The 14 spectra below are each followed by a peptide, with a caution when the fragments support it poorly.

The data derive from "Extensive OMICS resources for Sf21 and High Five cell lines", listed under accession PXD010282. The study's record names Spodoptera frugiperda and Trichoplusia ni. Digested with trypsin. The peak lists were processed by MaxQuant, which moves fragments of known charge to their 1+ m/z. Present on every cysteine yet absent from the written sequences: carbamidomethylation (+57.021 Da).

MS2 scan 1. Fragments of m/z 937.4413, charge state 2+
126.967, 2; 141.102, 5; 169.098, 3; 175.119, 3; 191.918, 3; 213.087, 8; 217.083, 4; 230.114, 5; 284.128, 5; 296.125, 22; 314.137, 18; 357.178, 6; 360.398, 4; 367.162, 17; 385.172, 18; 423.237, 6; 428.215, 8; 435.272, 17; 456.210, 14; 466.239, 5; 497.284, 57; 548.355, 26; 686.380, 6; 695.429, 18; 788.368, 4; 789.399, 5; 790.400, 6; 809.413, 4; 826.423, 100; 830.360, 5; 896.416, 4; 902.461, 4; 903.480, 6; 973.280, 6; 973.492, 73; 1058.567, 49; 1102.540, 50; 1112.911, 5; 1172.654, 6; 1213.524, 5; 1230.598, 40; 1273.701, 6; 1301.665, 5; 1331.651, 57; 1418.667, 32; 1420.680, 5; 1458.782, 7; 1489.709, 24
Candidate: no peptide assigned

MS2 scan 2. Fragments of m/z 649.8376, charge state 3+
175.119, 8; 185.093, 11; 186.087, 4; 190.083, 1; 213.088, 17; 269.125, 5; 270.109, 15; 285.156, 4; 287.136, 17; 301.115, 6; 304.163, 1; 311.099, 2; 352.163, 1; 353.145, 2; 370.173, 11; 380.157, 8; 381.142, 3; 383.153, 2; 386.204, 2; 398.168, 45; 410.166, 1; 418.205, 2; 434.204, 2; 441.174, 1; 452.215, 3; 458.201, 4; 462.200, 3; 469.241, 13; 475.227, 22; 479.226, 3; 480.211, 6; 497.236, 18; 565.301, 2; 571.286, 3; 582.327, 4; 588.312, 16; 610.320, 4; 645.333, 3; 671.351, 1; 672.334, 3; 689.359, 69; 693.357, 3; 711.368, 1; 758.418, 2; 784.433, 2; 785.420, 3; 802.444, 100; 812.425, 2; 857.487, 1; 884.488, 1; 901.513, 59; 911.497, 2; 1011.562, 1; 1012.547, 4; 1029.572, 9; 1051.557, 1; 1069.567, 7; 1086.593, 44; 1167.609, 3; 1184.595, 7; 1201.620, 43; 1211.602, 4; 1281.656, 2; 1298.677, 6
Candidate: unknown

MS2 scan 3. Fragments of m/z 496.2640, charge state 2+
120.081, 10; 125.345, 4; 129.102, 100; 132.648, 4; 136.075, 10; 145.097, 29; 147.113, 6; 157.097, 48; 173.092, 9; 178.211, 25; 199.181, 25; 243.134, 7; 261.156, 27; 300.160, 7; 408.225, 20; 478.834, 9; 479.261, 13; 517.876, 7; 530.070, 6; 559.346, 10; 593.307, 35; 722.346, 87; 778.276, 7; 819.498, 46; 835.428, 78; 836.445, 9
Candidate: unknown

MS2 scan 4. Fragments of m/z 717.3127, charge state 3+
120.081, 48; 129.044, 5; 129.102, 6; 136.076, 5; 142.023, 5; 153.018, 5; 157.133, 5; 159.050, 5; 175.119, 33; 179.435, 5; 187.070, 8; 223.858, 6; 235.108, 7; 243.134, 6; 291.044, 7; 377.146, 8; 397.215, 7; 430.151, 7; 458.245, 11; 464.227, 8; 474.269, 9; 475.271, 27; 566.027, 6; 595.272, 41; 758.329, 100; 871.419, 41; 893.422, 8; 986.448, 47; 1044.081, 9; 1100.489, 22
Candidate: no reliable match

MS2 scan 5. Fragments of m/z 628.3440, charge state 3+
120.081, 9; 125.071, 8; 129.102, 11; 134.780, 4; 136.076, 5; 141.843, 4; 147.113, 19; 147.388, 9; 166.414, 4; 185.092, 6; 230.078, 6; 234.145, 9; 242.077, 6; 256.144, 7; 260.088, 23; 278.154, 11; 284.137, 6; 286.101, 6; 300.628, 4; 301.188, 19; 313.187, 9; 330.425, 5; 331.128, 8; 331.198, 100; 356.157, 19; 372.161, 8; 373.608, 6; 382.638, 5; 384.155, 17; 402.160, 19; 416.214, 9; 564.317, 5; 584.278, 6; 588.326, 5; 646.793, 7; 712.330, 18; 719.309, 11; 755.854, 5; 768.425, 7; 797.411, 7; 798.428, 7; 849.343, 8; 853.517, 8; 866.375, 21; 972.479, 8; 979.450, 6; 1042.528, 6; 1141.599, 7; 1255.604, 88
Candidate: no peptide assigned

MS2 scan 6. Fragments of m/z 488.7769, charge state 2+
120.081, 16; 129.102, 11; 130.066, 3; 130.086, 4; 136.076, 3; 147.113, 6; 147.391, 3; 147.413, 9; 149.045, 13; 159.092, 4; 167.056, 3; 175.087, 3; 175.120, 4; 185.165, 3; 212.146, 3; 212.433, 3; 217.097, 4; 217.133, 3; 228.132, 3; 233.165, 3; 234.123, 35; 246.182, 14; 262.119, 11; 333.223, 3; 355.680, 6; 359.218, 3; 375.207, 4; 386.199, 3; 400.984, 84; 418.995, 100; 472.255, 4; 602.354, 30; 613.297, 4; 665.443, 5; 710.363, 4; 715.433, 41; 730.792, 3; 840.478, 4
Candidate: NFLLNEVK [possible]
Fragment assignments:
120.081, 16 [imm. F]; 129.102, 11 [y1-H2O]; 130.066, 3 [?]; 130.086, 4 [y1-NH3]; 136.076, 3 [?]; 147.113, 6 [y1]; 147.391, 3 [?]; 147.413, 9 [?]; 149.045, 13 [?]; 159.092, 4 [?]; 167.056, 3 [?]; 175.087, 3 [?]; 175.120, 4 [?]; 185.165, 3 [?]; 212.146, 3 [?]; 212.433, 3 [?]; 217.097, 4 [?]; 217.133, 3 [?]; 228.132, 3 [?]; 233.165, 3 [?]; 234.123, 35 [a2]; 246.182, 14 [y2]; 262.119, 11 [b2]; 333.223, 3 [?]; 355.680, 6 [?]; 359.218, 3 [?]; 375.207, 4 [b3]; 386.199, 3 [?]; 400.984, 84 [?]; 418.995, 100 [?]; 472.255, 4 [?]; 602.354, 30 [y5]; 613.297, 4 [?]; 665.443, 5 [?]; 710.363, 4 [?]; 715.433, 41 [y6]; 730.792, 3 [?]; 840.478, 4 [?]

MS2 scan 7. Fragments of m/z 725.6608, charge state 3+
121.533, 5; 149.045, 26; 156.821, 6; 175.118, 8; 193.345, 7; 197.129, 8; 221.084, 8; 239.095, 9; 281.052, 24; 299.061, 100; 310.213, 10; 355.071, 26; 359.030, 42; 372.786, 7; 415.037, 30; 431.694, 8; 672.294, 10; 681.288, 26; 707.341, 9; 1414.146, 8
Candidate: no reliable match

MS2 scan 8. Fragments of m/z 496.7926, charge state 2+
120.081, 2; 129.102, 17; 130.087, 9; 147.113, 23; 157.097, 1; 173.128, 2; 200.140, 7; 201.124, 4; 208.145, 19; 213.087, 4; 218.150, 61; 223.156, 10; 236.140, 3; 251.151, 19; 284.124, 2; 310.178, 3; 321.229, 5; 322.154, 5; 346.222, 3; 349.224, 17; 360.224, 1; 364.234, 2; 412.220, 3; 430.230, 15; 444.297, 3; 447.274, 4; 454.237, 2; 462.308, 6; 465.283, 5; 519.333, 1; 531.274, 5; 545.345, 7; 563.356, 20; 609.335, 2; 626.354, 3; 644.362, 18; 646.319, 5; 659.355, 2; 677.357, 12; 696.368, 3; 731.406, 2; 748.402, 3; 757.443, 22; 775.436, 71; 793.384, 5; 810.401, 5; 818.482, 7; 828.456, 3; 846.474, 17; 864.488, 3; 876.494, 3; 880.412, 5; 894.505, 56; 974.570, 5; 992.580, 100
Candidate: KDYLLAAAK [possible]
Fragment assignments:
120.081, 2 [?]; 129.102, 17 [y1-H2O]; 130.087, 9 [y1-NH3]; 147.113, 23 [y1]; 157.097, 1 [?]; 173.128, 2 [?]; 200.140, 7 [y2-H2O]; 201.124, 4 [y2-NH3]; 208.145, 19 [?]; 213.087, 4 [?]; 218.150, 61 [y2]; 223.156, 10 [?]; 236.140, 3 [?]; 251.151, 19 [?]; 284.124, 2 [?]; 310.178, 3 [?]; 321.229, 5 [?]; 322.154, 5 [?]; 346.222, 3 [?]; 349.224, 17 [?]; 360.224, 1 [y4]; 364.234, 2 [?]; 412.220, 3 [?]; 430.230, 15 [?]; 444.297, 3 [?]; 447.274, 4 [?]; 454.237, 2 [?]; 462.308, 6 [?]; 465.283, 5 [?]; 519.333, 1 [?]; 531.274, 5 [?]; 545.345, 7 [?]; 563.356, 20 [?]; 609.335, 2 [?]; 626.354, 3 [?]; 644.362, 18 [?]; 646.319, 5 [?]; 659.355, 2 [?]; 677.357, 12 [?]; 696.368, 3 [?]; 731.406, 2 [?]; 748.402, 3 [?]; 757.443, 22 [?]; 775.436, 71 [b7]; 793.384, 5 [?]; 810.401, 5 [?]; 818.482, 7 [a8]; 828.456, 3 [b8-H2O]; 846.474, 17 [b8]; 864.488, 3 [y8]; 876.494, 3 [?]; 880.412, 5 [?]; 894.505, 56 [?]; 974.570, 5 [?]; 992.580, 100 [prec]

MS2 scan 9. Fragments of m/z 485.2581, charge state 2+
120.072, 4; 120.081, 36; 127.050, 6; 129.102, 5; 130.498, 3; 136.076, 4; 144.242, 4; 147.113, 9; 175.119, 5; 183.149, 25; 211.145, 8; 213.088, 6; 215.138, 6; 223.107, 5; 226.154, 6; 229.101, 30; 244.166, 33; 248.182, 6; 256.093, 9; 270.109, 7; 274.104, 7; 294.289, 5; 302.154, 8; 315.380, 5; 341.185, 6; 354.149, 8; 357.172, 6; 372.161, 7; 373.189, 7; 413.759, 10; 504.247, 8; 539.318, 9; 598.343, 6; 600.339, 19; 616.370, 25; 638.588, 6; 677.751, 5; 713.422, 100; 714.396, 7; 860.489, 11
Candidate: no peptide assigned

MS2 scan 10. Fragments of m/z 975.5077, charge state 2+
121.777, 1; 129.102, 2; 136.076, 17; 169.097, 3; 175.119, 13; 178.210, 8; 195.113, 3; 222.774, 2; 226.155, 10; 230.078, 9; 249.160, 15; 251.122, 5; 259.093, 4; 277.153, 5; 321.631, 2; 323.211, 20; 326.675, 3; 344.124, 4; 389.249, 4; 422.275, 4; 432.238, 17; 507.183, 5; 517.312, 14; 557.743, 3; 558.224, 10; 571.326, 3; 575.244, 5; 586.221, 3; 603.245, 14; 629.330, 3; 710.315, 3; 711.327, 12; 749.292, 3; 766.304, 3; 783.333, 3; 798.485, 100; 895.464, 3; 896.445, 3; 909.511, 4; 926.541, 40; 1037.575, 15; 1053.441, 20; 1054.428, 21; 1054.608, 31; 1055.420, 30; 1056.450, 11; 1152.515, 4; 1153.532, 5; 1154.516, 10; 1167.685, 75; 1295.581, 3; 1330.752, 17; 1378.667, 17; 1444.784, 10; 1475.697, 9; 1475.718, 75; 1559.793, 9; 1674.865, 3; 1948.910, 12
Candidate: not identified

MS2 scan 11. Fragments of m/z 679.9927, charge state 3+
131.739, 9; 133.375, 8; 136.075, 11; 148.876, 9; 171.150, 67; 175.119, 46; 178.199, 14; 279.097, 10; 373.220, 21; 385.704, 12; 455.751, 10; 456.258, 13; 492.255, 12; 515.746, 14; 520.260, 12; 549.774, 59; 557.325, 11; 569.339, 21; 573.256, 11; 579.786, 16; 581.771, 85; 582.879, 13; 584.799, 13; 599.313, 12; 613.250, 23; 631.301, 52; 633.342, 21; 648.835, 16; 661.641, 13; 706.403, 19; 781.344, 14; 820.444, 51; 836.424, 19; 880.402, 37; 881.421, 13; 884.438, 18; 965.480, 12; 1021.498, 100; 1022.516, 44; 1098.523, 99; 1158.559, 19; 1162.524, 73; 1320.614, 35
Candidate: unknown

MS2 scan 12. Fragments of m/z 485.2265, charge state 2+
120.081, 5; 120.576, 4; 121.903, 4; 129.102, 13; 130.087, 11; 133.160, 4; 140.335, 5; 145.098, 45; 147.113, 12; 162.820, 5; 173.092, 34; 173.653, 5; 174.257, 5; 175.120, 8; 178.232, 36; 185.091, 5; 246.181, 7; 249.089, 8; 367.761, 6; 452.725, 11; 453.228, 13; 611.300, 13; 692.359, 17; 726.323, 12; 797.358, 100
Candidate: TAADCYLR [likely]
Fragment assignments:
120.081, 5 [?]; 120.576, 4 [?]; 121.903, 4 [?]; 129.102, 13 [?]; 130.087, 11 [?]; 133.160, 4 [?]; 140.335, 5 [?]; 145.098, 45 [a2]; 147.113, 12 [?]; 162.820, 5 [?]; 173.092, 34 [b2]; 173.653, 5 [?]; 174.257, 5 [?]; 175.120, 8 [y1]; 178.232, 36 [?]; 185.091, 5 [?]; 246.181, 7 [?]; 249.089, 8 [?]; 367.761, 6 [?]; 452.725, 11 [?]; 453.228, 13 [?]; 611.300, 13 [y4]; 692.359, 17 [?]; 726.323, 12 [y5]; 797.358, 100 [y6]

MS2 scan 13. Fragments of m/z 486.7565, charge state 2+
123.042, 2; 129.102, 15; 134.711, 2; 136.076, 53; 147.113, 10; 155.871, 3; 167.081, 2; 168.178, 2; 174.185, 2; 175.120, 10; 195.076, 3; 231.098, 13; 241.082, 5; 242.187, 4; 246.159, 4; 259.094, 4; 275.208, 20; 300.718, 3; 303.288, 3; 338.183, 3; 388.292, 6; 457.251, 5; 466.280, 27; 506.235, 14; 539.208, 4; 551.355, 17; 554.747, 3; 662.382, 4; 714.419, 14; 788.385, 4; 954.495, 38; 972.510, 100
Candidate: EEYYIKK [probable]
Stretches of unproven order: none
Fragment assignments:
123.042, 2 [?]; 129.102, 15 [y1-H2O]; 134.711, 2 [?]; 136.076, 53 [imm. Y]; 147.113, 10 [y1]; 155.871, 3 [?]; 167.081, 2 [?]; 168.178, 2 [?]; 174.185, 2 [?]; 175.120, 10 [?]; 195.076, 3 [?]; 231.098, 13 [a2]; 241.082, 5 [b2-H2O]; 242.187, 4 [?]; 246.159, 4 [?]; 259.094, 4 [b2]; 275.208, 20 [y2]; 300.718, 3 [?]; 303.288, 3 [?]; 338.183, 3 [?]; 388.292, 6 [y3]; 457.251, 5 [?]; 466.280, 27 [?]; 506.235, 14 [?]; 539.208, 4 [?]; 551.355, 17 [y4]; 554.747, 3 [?]; 662.382, 4 [?]; 714.419, 14 [y5]; 788.385, 4 [?]; 954.495, 38 [?]; 972.510, 100 [prec]

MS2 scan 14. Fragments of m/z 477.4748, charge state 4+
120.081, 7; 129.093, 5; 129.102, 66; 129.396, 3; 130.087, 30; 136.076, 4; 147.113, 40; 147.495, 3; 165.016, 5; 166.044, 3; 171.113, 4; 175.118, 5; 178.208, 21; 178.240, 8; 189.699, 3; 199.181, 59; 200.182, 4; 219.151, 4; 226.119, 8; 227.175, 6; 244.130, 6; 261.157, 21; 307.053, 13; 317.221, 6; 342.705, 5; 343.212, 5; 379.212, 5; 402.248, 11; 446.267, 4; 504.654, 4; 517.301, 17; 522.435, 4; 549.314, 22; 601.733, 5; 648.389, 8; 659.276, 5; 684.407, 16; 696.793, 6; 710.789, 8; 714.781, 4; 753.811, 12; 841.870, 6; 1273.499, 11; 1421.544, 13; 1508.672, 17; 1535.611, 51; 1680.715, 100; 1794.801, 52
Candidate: not identified